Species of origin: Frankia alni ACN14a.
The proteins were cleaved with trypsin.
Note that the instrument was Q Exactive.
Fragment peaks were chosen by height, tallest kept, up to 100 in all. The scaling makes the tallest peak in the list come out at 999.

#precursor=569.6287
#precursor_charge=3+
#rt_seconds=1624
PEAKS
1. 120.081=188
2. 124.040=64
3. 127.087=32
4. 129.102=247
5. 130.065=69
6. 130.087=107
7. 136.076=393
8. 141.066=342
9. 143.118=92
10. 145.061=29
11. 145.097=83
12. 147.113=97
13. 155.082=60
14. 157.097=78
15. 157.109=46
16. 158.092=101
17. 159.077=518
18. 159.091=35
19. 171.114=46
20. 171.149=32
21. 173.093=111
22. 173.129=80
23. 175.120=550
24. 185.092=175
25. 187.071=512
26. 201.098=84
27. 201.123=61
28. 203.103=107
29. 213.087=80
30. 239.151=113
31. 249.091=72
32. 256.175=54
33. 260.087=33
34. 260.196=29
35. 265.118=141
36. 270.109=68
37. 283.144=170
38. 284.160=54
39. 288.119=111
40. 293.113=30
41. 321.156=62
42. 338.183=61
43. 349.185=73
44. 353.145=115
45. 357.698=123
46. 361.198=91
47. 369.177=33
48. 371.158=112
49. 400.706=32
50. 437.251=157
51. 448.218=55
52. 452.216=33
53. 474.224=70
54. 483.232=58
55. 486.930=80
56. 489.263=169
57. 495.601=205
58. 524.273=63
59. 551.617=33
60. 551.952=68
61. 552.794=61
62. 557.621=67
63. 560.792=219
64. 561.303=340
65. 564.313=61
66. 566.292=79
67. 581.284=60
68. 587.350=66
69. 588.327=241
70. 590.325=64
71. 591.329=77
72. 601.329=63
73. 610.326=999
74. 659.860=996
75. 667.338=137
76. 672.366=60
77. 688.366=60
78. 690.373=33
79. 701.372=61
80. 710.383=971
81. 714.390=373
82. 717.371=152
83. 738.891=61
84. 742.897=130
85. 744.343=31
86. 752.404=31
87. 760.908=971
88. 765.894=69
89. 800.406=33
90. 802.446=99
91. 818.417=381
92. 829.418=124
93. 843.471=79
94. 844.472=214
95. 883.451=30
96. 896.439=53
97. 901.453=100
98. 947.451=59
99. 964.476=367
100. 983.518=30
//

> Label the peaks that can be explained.
y1 175.12; y2 338.18; y3 437.25; y4 566.29; y5 667.34; y8 964.48; y9²⁺ 560.79; y10²⁺ 610.33; y11²⁺ 659.86; y12²⁺ 710.38; y13²⁺ 760.91; b2 187.07; b3 288.12; y1-H2O 157.11; y1-NH3 158.09; y2-NH3 321.16; y8-NH3 947.45; y8-NH3²⁺ 474.22; y12-H2O²⁺ 701.37; b3-H2O 270.11; b4-H2O 371.16; a2 159.08; int. TV-CO 173.13; int. TT-H2O 185.09; int. TV 201.12; int. TT 203.10; int. VR 256.18; imm Y 136.08

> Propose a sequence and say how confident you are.
GETTVVRPAETEVYR, probability 0.99

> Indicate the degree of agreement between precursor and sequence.
The theoretical value, m/z 569.6284, yields a relative error of +0.4 ppm.

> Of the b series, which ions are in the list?
b2 and b3.

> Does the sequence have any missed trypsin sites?
Missed sites: 0.